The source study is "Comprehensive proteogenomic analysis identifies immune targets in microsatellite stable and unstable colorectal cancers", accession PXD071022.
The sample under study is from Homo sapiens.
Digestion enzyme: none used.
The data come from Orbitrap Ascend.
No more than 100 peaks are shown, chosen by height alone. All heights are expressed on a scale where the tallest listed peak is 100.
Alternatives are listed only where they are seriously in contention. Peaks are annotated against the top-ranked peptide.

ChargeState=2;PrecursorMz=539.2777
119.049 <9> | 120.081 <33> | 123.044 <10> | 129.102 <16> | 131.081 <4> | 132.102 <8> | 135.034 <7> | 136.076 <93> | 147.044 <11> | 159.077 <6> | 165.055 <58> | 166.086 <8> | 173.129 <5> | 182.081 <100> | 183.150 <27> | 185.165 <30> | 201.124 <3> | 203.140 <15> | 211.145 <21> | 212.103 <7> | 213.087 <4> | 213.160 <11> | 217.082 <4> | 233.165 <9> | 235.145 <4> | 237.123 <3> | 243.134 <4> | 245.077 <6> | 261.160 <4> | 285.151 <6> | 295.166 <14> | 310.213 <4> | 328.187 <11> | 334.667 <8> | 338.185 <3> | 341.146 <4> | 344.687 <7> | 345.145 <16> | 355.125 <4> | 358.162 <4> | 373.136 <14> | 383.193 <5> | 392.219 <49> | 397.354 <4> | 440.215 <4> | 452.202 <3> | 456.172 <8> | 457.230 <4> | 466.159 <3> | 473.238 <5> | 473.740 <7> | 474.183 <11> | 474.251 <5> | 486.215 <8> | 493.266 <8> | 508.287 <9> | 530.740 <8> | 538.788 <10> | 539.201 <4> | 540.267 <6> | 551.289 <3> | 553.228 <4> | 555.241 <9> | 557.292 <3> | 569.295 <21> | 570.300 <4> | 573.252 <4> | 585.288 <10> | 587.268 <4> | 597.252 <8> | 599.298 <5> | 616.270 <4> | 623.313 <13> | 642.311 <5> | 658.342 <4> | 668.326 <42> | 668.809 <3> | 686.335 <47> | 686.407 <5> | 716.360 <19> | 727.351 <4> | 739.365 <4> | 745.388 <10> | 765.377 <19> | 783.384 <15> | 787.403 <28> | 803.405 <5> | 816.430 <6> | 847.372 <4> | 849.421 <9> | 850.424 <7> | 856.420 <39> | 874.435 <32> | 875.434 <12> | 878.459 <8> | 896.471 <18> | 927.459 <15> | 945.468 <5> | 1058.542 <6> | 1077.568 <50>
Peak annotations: {"182.081": "y1", "136.076": "immonium Y", "392.219": "y3", "686.335": "b6", "668.326": "b6-H2O", "185.165": "a2", "765.377": "b7-H2O", "896.471": "b8", "783.384": "b7", "373.136": "int. DEQ", "295.166": "y2", "474.183": "int. DEQT", "213.160": "b2", "328.187": "b3", "585.288": "b5", "493.266": "y4", "878.459": "b8-H2O", "457.230": "b4", "658.342": "a6", "358.162": "int. IDE", "355.125": "int. DEQ-H2O", "557.292": "a5"}
Assignment: VIDEQTPLY 99%
PTMs: none; Monoisotopic mass: 1076.5390 Da; Precursor error: +1.7 ppm; Share of listed intensity explained: 40%; Backbone bonds with an ion: 7 of 8; Taxon: Homo sapiens; Order not fixed by the main ion series: V1-I2